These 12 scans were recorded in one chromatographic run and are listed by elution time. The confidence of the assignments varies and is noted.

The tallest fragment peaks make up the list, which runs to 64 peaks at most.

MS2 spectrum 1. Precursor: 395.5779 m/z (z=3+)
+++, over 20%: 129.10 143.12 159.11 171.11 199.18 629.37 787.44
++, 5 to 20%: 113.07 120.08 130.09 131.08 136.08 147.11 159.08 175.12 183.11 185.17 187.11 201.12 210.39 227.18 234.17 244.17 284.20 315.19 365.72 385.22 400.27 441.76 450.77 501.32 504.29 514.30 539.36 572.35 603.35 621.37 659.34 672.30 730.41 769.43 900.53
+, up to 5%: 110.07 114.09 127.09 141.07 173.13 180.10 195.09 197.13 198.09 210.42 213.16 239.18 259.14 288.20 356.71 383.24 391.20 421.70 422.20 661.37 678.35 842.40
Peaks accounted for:
  147.11 y1+ +K
  400.27 y3+ +PR
  501.32 y4+ +T
  572.35 y5+ +A
  629.37 y6+ +G
  315.19 y6++
  730.41 y7+ +T
  365.72 y7++
  787.44 y8+ +G
  900.53 y9+ +I
  450.77 y9++
  171.11 b2+ +AV
  284.20 b3+ +I
  129.10 y1-H2O+
  130.09 y1-NH3+
  383.24 y3-NH3+
  356.71 y7-H2O++
  769.43 y8-H2O+
  385.22 y8-H2O++
  441.76 y9-H2O++
  143.12 a2+
  131.08 int(GT-CO)
  141.07 int(GT-H2O)
  159.08 int(GT)
  185.17 int(VI-CO)
  199.18 int(II-CO)
  213.16 int(VI)
  227.18 int(II)
Call: AVIIGTGATPRK isolated at M+1 0.99
PTMs: none; Formula: C52H94N16O15; Source protein: Thioredoxin reductase (trxB3, Q185M7)

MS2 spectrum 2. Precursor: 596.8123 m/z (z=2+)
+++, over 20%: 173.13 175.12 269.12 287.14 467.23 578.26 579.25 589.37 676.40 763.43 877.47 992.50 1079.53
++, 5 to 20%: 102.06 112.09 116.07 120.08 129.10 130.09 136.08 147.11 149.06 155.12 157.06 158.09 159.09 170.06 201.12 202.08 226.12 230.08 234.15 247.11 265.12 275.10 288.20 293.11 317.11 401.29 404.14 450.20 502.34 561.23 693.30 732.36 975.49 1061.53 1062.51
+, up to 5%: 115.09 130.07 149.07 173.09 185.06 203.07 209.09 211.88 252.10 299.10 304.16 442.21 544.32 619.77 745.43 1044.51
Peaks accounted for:
  175.12 y1+ +R
  288.20 y2+ +I
  401.29 y3+ +I
  502.34 y4+ +T
  589.37 y5+ +S
  676.40 y6+ +S
  763.43 y7+ +S
  877.47 y8+ +N
  992.50 y9+ +N(deam)
  1079.53 y10+ +S
  201.12 b2+ +IS
  158.09 y1-NH3+
  1061.53 y10-H2O+
  1062.51 y10-NH3+
  173.13 a2+
  185.06 int(SN(deam)-H2O)
  202.08 int(NS)
  203.07 int(SN(deam))
  230.08 int(N(deam)N)
  299.10 int(SN(deam)N-H2O)
  317.11 int(SN(deam)N)
  404.14 int(SN(deam)NS)
  112.09 imm R-NH3
Call: ISN(deam)NSSSTIIR 0.98
PTMs: deamidation on N3; Formula: C48H85N15O20; Source protein: Cell surface protein cwp66 (cwp66, Q183M7)

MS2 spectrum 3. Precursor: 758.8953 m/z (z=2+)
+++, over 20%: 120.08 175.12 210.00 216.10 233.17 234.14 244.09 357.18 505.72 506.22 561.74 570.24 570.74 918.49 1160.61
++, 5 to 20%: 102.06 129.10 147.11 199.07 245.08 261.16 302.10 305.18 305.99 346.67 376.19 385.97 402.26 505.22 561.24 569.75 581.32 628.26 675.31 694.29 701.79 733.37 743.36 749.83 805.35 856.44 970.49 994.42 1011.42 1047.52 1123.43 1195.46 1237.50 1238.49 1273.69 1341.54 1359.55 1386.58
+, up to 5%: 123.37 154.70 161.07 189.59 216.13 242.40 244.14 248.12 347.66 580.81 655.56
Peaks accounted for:
  147.11 y1+ +K
  234.14 y2+ +S
  305.18 y3+ +A
  733.37 y7+
  918.49 y9+ +GK
  1047.52 y10+ +E
  1160.61 y11+ +L
  580.81 y11++
  1273.69 y12+ +I
  244.09 b2+ +(cam)-GE
  357.18 b3+ +I
  970.49 b9+
  129.10 y1-H2O+
  216.13 y2-H2O+
  216.10 a2+
  102.06 imm E
Call: (cam)-GEILEGKADEIASK 0.60; else GE(cam)ILEGKADEIASK 0.15
Localization is not certain.

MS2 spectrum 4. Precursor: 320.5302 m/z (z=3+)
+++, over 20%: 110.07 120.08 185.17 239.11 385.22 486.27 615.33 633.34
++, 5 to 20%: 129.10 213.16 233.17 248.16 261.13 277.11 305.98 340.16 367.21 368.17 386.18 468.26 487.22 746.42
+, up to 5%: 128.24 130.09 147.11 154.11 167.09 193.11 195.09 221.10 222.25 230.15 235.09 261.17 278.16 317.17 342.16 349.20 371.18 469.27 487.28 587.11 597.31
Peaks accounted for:
  147.11 y1+ +K
  248.16 y2+ +T
  385.22 y3+ +H
  486.27 y4+ +T
  633.34 y5+ +F
  317.17 y5++
  746.42 y6+ +I
  213.16 b2+ +LV
  129.10 y1-H2O+
  130.09 y1-NH3+
  230.15 y2-H2O+
  367.21 y3-H2O+
  468.26 y4-H2O+
  615.33 y5-H2O+
  185.17 a2+
  221.10 int(TH-H2O)
  239.11 int(TH)
  340.16 int(THT)
  368.17 int(FTH-H2O)
  386.18 int(FTH)
  110.07 imm H
  120.08 imm F
Call: LVIFTHTK isolated at M+1 0.99
PTMs: none; Formula: C46H75N11O11; Source protein: DNA helicase, UvrD/REP type (CD630_13300, Q18BJ7)

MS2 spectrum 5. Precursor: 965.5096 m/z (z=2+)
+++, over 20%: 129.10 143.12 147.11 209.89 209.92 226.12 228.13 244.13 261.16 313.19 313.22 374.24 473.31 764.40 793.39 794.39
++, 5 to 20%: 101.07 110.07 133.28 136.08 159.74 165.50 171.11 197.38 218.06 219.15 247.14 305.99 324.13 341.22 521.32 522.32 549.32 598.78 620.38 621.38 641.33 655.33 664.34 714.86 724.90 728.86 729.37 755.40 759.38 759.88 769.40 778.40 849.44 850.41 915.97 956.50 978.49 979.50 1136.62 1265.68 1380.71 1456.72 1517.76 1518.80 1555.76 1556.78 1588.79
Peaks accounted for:
  147.11 y1+ +K
  261.16 y2+ +N
  374.24 y3+ +I
  473.31 y4+ +V
  620.38 y5+ +F
  171.11 b2+ +VA
  228.13 b3+ +G
  341.22 b4+ +I
  549.32 b6+ +AH
  664.34 b7+ +D
  793.39 b8+ +E
  850.41 b9+ +G
  978.49 b10+ +K
  129.10 y1-H2O+
  244.13 y2-NH3+
  143.12 a2+
  313.22 a4+
  521.32 a6+
  218.06 int(GC(cam))
  219.15 int(FV-CO)
  247.14 int(FV)
  313.19 int(AGIA)
  324.13 int(AHD)
  110.07 imm H
  522.32 a6+ 13C
  794.39 b8+ 13C
  979.50 b10+ 13C
Call: VAGIAHDEGKGC(cam)IFVINK isolated at M+2 0.99
PTMs: carbamidomethylation on C12; Formula: C85H138N24O25S; Source protein: GTPase Der (der, Q182W6)

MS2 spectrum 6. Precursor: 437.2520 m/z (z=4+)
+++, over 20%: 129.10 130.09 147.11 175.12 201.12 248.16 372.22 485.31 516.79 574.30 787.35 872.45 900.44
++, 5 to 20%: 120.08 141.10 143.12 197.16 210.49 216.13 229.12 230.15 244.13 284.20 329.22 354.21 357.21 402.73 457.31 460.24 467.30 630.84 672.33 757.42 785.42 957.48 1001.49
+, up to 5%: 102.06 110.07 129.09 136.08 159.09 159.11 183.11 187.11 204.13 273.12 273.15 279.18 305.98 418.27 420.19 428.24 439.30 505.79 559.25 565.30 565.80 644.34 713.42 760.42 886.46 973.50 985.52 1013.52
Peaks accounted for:
  147.11 y1+ +K
  248.16 y2+ +T
  418.27 y4+ +GI
  402.73 y7++ +RET
  460.24 y8++ +D
  516.79 y9++ +I
  574.30 y10++ +D
  630.84 y11++ +I
  216.13 b2+ +KS
  372.22 b4+ +VG
  485.31 b5+ +I
  713.42 b7+ +ID
  357.21 b7++
  129.10 y1-H2O+
  130.09 y1-NH3+
  230.15 y2-H2O+
  201.12 y4-NH3++
  565.30 y10-H2O++
  354.21 b4-H2O+
  467.30 b5-H2O+
  457.31 a5+
  159.11 int(SV-CO)
  187.11 int(SV)
  229.12 int(ID)
  244.13 int(SVG)
  284.20 int(GII)
  102.06 imm E
  565.80 y10-H2O++ 13C
Call: KSVGIIDIDRETGITK isolated at M+1 0.98
PTMs: none; Formula: C75H133N21O26; Source protein: Succinate-semialdehyde dehydrogenase (NAD(P)+) (sucD, Q185L7)

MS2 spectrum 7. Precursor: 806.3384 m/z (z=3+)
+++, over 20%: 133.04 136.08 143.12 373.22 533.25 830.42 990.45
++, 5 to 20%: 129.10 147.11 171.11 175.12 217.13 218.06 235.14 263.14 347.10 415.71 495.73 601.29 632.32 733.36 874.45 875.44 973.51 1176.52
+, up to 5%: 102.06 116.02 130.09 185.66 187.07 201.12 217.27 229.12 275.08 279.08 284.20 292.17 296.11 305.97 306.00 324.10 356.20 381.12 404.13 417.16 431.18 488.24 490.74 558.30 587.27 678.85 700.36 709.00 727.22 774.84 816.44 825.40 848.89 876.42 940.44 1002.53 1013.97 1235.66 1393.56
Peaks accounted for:
  175.12 y1+ +R
  373.22 y3+ +PT
  533.25 y4+ +C(cam)
  632.32 y5+ +V
  733.36 y6+ +T
  830.42 y7+ +P
  415.71 y7++
  990.45 y8+ +C(cam)
  495.73 y8++
  1176.52 y10+ +GE
  1393.56 y12+ +GC(cam)
  171.11 b2+ +AV
  284.20 b3+ +I
  601.29 b6+ +DSD
  700.36 b7+ +V
  356.20 y3-NH3+
  143.12 a2+
  187.07 int(GE)
  201.12 int(TV)
  218.06 int(GC(cam))
  229.12 int(ID)
  275.08 int(GC(cam)G)
  296.11 int(C(cam)Y-CO)
  324.10 int(C(cam)Y)
  347.10 int(C(cam)GE)
  381.12 int(C(cam)YG)
  404.13 int(GC(cam)GE)
  417.16 int(DSDV)
  431.18 int(IDSD)
  102.06 imm E
  133.04 imm C(cam)
  136.08 imm Y
Call: AVIDSDVC(cam)YGC(cam)GEC(cam)PTVC(cam)PTR isolated at M+1 0.99
PTMs: carbamidomethylation on C8, carbamidomethylation on C11, carbamidomethylation on C14 and carbamidomethylation on C18; Formula: C97H154N28O36S4; Source protein: Ferredoxin (CD630_02950, Q18D37)

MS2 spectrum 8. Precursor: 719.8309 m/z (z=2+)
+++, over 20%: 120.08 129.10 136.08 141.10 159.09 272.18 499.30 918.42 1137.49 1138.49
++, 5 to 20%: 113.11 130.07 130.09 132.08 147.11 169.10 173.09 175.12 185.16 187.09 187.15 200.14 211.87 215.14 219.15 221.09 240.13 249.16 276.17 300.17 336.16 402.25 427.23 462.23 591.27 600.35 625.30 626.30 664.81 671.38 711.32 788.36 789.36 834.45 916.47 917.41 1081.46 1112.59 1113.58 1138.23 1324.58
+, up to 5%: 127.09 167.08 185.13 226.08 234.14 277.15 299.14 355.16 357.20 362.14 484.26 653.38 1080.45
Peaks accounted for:
  175.12 y1+ +R
  276.17 y2+ +T
  462.23 y4+ +GE
  625.30 y5+ +Y
  788.36 y6+ +Y
  917.41 y7+ +E
  1137.49 y9+ +GY
  300.17 b2+ +IW
  357.20 b3+ +G
  272.18 a2+
  136.08 imm Y
  159.09 imm W
  626.30 y5+ 13C
  789.36 y6+ 13C
  918.42 y7+ 13C
  1138.49 y9+ 13C
Call: IWGYEYYGETR isolated at M+2 0.98
PTMs: none; Formula: C68H89N15O20; Source protein: Stage 0 sporulation protein A homolog (CD630_26380, Q182X2)

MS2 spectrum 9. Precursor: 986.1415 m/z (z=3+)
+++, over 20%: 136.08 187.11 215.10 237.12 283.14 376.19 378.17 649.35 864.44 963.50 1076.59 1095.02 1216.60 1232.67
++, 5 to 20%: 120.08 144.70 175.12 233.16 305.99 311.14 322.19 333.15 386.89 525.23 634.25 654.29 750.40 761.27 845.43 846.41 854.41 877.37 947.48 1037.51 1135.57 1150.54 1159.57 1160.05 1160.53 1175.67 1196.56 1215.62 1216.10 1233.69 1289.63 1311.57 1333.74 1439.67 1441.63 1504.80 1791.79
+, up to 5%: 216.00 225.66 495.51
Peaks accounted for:
  175.12 y1+ +R
  376.19 y3+ +SN
  654.29 y5+ +YD
  854.41 y7+ +TV
  1196.56 y10+ +ENV
  1311.57 y11+ +D
  1439.67 y12+ +K
  1037.51 y18++
  1095.02 y19++ +N(deam)
  1159.57 y20++ +E
  1216.10 y21++ +L
  1289.63 y22++ +F
  215.10 b2+ +DV
  378.17 b3+ +Y
  525.23 b4+ +F
  1150.54 y20-H2O++
  187.11 a2+
  283.14 int(YF-CO)
  311.14 int(YF)
  120.08 imm F
  136.08 imm Y
  1216.60 y21++ 13C
Call: DVYFLEN(deam)GEVVHLKDENVTVYDSNR isolated at M+1 0.90
PTMs: deamidation on N7; Formula: C130H195N33O46; Source protein: Glutamine--fructose-6-phosphate aminotransferase [isomerizing] (glmS, Q18CK9)

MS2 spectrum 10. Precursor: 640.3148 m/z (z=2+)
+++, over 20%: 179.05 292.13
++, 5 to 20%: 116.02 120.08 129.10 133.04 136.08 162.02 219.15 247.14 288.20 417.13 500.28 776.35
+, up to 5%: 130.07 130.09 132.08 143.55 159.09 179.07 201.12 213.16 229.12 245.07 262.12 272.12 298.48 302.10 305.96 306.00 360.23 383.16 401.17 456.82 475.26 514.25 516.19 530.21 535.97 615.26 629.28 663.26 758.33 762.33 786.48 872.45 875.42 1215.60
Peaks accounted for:
  179.05 y1+ +C(cam)
  292.13 y2+ +L
  247.14 b2+ +VF
  360.23 b3+ +I
  475.26 b4+ +D
  776.35 b7+ +EGD
  875.42 b8+ +V
  758.33 b7-H2O+
  219.15 a2+
  201.12 int(ID-CO)
  213.16 int(VI)
  229.12 int(ID)
  272.12 int(GDV)
  302.10 int(DEG)
  401.17 int(EGDV)
  417.13 int(DEGD)
  120.08 imm F
  133.04 imm C(cam)
Call: VFIDEGDVILC(cam) 0.99
PTMs: carbamidomethylation on C11; Formula: C57H90N12O19S; Source protein: Aminotransferase (CD630_36640, Q181R8)

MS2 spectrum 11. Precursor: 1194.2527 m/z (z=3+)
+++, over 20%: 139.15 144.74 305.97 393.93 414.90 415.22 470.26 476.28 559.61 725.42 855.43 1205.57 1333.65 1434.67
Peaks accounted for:
  476.28 y4+
  1205.57 y10+
  1333.65 y11+ +Q
  1434.67 y12+ +T
  855.43 b7+
Call: KDYVYSVSDFNSILTNVTVTQNEELEDSITR isolated at M+1 0.55

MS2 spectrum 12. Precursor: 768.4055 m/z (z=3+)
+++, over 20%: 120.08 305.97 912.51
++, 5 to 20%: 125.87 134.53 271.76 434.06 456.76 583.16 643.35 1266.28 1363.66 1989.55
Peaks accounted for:
  912.51 y8+
  456.76 y8++
  643.35 int(PEGVFI)
  120.08 imm F
Call: EVC(cam)PEGVFIFVLPPSLEELK isolated at M+1 0.60

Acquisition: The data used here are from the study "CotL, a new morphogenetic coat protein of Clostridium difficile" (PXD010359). Sample origin: Clostridioides difficile 630. Sample conditions: strain: 630; material: spores; extract: total spore proteins, urea 8 M. Protease: trypsin. Spectra from Q Exactive HF, fragmentation method HCD.